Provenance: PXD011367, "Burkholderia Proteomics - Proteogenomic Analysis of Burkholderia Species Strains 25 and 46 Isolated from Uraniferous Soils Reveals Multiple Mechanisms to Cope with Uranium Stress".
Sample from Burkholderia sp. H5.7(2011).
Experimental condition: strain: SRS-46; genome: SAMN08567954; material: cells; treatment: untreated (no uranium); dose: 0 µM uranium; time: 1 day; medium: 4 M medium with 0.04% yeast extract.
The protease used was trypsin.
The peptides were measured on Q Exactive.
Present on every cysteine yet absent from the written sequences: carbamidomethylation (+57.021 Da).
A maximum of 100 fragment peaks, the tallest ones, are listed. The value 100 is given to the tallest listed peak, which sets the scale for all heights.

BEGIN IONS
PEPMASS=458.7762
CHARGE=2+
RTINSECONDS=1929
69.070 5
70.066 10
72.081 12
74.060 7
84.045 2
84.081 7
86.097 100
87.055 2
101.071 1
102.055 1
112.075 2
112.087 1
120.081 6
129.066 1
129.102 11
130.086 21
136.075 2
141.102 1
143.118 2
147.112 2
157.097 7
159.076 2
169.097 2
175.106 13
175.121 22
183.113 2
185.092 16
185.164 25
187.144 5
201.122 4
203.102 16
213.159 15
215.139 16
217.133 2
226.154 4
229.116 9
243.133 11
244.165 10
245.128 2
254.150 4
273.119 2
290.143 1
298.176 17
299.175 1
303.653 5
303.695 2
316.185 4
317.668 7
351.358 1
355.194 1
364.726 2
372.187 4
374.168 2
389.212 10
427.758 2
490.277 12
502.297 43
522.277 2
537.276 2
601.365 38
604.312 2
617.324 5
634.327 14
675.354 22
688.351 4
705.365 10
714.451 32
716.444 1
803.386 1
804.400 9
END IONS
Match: TTLVIVDR
Confidence: 0.99
Modified residues: none
Elemental formula: C40H73N11O13
Intensity explained: 59%
Precursor neutral mass: 915.538 Da
Fragment annotation:
immonium L/I	86.097
y4	502.297
y5	601.365
y6	714.451
internal-LV-CO	185.164
b3-H2O	298.176
b2-H2O	185.092
internal-TL	215.139
b2	203.102
internal-LV	213.159
a2	175.106
immonium V	72.081
y3	389.212
a1	74.060
internal-TL-CO	187.144
y3-NH3	372.187
b3	316.185
y2-NH3	273.119
y2	290.143
immonium R-NH3	112.087